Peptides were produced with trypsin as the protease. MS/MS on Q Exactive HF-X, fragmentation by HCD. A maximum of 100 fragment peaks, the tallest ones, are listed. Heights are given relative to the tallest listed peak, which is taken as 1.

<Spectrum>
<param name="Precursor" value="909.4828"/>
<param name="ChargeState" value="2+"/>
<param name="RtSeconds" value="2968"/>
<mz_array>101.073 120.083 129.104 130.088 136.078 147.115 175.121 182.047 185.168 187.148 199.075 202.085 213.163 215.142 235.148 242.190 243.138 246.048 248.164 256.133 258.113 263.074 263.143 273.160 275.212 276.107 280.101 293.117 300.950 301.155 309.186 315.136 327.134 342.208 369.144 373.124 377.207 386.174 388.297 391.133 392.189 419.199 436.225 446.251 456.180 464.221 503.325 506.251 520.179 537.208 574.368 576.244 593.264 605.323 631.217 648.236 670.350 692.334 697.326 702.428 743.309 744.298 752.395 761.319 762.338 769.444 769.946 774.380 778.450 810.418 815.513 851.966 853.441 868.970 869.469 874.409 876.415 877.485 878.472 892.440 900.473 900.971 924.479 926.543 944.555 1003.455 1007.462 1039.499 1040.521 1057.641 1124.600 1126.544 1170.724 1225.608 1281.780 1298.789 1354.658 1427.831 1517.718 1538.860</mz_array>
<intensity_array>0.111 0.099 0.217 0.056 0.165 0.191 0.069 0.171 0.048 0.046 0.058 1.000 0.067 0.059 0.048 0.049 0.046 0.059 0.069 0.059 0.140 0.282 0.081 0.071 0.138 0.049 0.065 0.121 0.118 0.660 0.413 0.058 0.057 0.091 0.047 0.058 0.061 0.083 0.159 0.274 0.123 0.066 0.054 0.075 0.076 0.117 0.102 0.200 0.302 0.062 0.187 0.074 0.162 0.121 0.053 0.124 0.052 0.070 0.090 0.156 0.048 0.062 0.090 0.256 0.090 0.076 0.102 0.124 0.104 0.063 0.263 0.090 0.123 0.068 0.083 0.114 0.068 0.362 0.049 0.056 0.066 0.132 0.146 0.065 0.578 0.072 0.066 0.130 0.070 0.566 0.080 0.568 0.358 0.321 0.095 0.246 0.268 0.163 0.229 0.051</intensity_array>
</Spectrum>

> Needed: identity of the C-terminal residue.
K = lysine.

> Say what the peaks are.
y1 +K (147.115), y2 +K (275.212), y3 +L (388.297), y4 +D (503.325), y5 +A (574.368), y6 +Q (702.428), y7 +L (815.513), y8 +E (944.555), y9 +I (1057.641), y10 +L (1170.724), y11 +Q (1298.789), y12 +E (1427.831), y13++ +Q (778.450), y14++ +M[+15.9949] (851.966), b2 +DM[+15.9949] (263.074), b3 +Q (391.133), b4 +E (520.179), b5 +Q (648.236), b6 +L (761.319), b7 +I (874.409), b8 +E (1003.455), y1-H2O (129.104), y1-NH3 (130.088), y8-H2O (926.543), y13-NH3 (1538.860), y13-H2O++ (769.444), b2-CH4SO (199.075), b3-CH4SO (327.134), b3-H2O (373.124), b4-CH4SO (456.180), b5-NH3 (631.217), b6-CH4SO (697.326), b6-H2O (743.309), b6-NH3 (744.298), precursor-CH4SO++ (877.485), precursor-H2O++ (900.473), precursor-NH3++ (900.971), int. QAD (315.136), int. QEQ (386.174), immonium Q (101.073), y13-H2O++ M+1 (769.946)

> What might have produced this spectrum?
DM[+15.9949]QEQLIELQADLKK (confidence 99%)

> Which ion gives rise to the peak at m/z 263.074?
The peak at m/z 263.074 comes from b2, that is, the first 2 residues (DM), charge 1+.